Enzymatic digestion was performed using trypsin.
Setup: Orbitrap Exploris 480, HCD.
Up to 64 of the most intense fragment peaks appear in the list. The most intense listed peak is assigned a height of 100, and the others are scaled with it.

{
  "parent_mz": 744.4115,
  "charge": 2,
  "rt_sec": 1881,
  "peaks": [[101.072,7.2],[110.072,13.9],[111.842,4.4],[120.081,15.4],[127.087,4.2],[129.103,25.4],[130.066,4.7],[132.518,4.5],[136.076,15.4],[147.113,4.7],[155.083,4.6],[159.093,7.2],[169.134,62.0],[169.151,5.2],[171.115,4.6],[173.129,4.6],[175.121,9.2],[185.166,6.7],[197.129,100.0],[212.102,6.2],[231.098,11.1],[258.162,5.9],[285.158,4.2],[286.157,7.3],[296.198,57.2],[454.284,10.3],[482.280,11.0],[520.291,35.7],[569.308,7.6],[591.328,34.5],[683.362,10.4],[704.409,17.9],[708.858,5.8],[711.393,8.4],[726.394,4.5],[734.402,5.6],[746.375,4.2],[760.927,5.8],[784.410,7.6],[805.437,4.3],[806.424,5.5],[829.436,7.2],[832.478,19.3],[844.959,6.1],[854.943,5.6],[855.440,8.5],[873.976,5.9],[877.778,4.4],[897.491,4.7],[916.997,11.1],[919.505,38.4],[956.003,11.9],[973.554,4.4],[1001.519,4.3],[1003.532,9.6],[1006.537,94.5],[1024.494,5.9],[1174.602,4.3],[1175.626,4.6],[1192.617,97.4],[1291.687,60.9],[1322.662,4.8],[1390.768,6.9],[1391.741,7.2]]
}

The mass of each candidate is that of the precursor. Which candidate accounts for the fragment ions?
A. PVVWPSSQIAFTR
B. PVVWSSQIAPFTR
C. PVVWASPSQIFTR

Answer: B

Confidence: 99%
Assigned peaks: imm(Q) 101.072, imm(F) 120.081, imm(W) 159.093, a2 169.134, y1 175.121, b2 197.129, VW-CO internal 258.162, VW internal 286.157, b3 296.198, a4 454.284, b4 482.280, y4 520.291, b5 569.308, y5 591.328, y6 704.409, b7 784.410, y7 832.478, b8 897.491, y8 919.505, y9 1006.537, y10-H2O 1174.602, y10 1192.617, y11 1291.687, y12 1390.768